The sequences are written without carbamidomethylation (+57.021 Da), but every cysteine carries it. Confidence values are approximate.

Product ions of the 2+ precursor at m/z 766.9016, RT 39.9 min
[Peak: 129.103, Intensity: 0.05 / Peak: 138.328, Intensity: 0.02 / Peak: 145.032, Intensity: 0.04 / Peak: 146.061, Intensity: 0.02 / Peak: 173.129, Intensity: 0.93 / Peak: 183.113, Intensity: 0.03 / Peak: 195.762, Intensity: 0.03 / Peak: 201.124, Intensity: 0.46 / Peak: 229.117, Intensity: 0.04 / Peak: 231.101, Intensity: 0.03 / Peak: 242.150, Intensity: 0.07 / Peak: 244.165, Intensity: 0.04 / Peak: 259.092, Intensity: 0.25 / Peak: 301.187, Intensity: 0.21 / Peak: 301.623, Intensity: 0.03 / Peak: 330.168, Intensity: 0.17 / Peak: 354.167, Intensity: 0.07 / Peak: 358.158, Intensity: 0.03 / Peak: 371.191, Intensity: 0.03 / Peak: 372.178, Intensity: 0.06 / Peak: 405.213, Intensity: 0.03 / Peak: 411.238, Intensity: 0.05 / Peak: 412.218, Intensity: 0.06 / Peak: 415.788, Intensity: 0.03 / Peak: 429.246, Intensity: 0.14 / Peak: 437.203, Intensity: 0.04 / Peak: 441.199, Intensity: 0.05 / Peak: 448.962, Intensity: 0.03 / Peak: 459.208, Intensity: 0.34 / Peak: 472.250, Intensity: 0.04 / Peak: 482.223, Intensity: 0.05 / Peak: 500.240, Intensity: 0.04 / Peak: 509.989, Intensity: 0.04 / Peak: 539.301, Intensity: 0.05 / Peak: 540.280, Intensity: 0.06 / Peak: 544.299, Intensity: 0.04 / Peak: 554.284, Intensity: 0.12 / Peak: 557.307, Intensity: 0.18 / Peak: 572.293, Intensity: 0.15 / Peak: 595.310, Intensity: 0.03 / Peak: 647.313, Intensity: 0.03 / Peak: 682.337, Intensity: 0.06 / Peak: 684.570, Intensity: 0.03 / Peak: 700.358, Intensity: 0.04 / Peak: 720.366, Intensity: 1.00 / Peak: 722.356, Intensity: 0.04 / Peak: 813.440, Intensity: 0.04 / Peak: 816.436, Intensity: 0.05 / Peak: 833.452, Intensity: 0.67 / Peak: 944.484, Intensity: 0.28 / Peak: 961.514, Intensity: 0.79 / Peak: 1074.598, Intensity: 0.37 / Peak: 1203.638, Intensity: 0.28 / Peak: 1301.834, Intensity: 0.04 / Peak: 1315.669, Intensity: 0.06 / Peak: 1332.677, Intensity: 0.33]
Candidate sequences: {"TVEELQIYQQGPK": 0.99}
Modifications: none
Molecular formula: C68H109N17O23
Calculated mass: 1531.7882 Da
Error: +0.3 ppm
Share of listed intensity explained: 92%
Protein: Nicolin-1 (NICN1, Q9BSH3)
Protein's organism: Homo sapiens
Neutral mass: 1531.789 Da
Peak identities:
129.103 y1-H2O
173.129 a2
183.113 b2-H2O
201.124 b2
229.117 internal VE
242.150 internal LQ
244.165 y2
259.092 internal EE
301.187 y3
330.168 b3
354.167 internal EEL-H2O
358.158 internal VEE
371.191 internal ELQ
372.178 internal EEL
405.213 internal QIY
411.238 y4-H2O
412.218 y4-NH3
429.246 y4
441.199 b4-H2O
459.208 b4
540.280 y5-NH3
544.299 a5
554.284 b5-H2O
557.307 y5
572.293 b5
682.337 b6-H2O
700.358 b6
720.366 y6
813.440 b7
816.436 y7-NH3
833.452 y7
944.484 y8-NH3
961.514 y8
1074.598 y9
1203.638 y10
1315.669 y11-NH3
1332.677 y11

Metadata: Derived from Homo sapiens. The peptide ions were fragmented by HCD.